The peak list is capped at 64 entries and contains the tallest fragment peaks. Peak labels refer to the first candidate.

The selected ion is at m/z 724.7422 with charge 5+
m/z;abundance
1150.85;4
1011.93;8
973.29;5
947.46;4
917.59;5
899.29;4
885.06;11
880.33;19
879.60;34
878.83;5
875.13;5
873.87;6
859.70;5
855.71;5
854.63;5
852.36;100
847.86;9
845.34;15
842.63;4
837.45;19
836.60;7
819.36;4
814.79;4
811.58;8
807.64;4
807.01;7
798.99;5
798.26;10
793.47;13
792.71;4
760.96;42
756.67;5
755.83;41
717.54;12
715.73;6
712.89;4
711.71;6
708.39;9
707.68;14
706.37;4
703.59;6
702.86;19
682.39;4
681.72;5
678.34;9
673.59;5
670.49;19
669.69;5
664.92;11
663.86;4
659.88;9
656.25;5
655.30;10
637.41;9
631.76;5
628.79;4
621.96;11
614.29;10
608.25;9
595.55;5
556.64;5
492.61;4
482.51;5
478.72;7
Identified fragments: 608.25 y16(3+), 621.96 b10(2+), 664.92 y18(3+), 678.34 b11(2+), 717.54 y13(2+), 755.83 y20(3+), 793.47 y21(3+), 847.86 y22(3+)
Candidate peptides:
- DVMQNHLLQM[+31.9898]LC[+57.0215]LVAMEKPASTNSDDVRDEK: doubtful, 15%
- DVM[+31.9898]QNHLLQMLC[+57.0215]LVAMEKPASTNSDDVRDEK: doubtful, 10%

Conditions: Material from Homo sapiens was analysed. Digest: trypsin. Mass spectrometer LTQ Orbitrap, fragmentation CID. The fragment scans are low resolution (about ±0.5 m/z).